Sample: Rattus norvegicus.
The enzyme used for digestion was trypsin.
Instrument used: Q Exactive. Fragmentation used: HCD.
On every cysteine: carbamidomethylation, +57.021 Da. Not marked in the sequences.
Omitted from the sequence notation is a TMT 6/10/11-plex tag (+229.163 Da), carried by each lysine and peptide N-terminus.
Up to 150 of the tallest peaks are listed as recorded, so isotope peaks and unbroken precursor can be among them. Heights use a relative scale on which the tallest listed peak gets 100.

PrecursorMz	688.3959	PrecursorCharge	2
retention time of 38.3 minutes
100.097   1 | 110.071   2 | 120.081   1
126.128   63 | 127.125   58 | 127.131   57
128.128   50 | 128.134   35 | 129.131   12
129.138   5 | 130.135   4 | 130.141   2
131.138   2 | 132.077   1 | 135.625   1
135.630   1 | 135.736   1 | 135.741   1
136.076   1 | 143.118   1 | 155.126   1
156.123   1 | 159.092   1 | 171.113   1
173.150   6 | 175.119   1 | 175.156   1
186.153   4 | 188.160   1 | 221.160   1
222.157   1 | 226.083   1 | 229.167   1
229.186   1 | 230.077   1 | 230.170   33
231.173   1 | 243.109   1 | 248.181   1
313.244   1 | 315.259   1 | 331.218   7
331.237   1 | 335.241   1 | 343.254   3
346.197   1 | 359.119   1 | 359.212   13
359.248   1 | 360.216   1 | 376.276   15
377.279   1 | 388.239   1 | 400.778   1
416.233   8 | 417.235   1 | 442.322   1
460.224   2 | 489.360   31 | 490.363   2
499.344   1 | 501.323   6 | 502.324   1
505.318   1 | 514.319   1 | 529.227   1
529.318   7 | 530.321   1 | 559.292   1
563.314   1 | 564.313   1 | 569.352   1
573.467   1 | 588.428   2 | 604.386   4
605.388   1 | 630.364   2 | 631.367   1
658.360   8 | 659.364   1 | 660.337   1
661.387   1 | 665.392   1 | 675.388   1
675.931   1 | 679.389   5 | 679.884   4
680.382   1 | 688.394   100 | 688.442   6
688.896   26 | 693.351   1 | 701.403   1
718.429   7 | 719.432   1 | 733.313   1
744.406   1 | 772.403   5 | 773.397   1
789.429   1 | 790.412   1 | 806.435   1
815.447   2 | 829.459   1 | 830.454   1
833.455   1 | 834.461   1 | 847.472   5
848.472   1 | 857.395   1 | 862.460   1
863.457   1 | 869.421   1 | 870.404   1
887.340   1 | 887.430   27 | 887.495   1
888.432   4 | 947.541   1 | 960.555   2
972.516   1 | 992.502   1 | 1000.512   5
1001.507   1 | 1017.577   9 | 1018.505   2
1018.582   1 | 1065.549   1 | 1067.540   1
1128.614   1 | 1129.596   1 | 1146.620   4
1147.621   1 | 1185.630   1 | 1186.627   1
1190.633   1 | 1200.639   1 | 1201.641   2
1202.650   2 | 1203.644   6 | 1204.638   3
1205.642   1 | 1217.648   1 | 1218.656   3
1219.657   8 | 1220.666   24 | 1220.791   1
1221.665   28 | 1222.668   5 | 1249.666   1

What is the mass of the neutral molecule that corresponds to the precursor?
Computed: 1374.777 Da. Method: (m/z − 1.00728) × 2.

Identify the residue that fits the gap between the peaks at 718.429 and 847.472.
A gap of 129.043 fits glutamate (E), residue mass 129.043.

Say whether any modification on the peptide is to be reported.
No reportable modification.

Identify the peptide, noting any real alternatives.
EGLENDLK
Match confidence: 0.99

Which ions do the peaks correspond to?
126.128 (reporter) | 127.125 (reporter) | 127.131 (reporter) | 128.128 (reporter) | 128.134 (reporter) | 129.131 (reporter) | 129.138 (reporter) | 130.135 (reporter) | 130.141 (reporter) | 131.138 (reporter) | 143.118 (int. GL-28) | 171.113 (int. GL) | 230.077 (int. ND) | 230.170 (tag ion) | 231.173 (tag ion 13C) | 331.218 (a1) | 359.119 (int. END) | 359.212 (b1) | 359.248 (y1-17) | 360.216 (b1 13C) | 376.276 (y1) | 377.279 (y1 13C) | 388.239 (a2) | 416.233 (b2) | 417.235 (b2 13C) | 489.360 (y2) | 490.363 (y2 13C) | 501.323 (a3) | 502.324 (a3 13C) | 529.318 (b3) | 530.321 (b3 13C) | 604.386 (y3) | 605.388 (y3 13C) | 630.364 (a4) | 631.367 (a4 13C) | 658.360 (b4) | 659.364 (b4 13C) | 679.389 (precursor-18^2) | 688.394 (precursor^2) | 688.896 (precursor^2 13C) | 701.403 (y4-17) | 718.429 (y4) | 719.432 (y4 13C) | 744.406 (a5) | 772.403 (b5) | 829.459 (y5-18) | 847.472 (y5) | 848.472 (y5 13C) | 869.421 (b6-18) | 870.404 (b6-17) | 887.430 (b6) | 888.432 (b6 13C) | 960.555 (y6) | 972.516 (a7) | 1000.512 (b7) | 1001.507 (b7 13C) | 1017.577 (y7) | 1018.582 (y7 13C)

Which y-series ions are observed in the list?
y1, y2, y3, y4, y5, y6 and y7.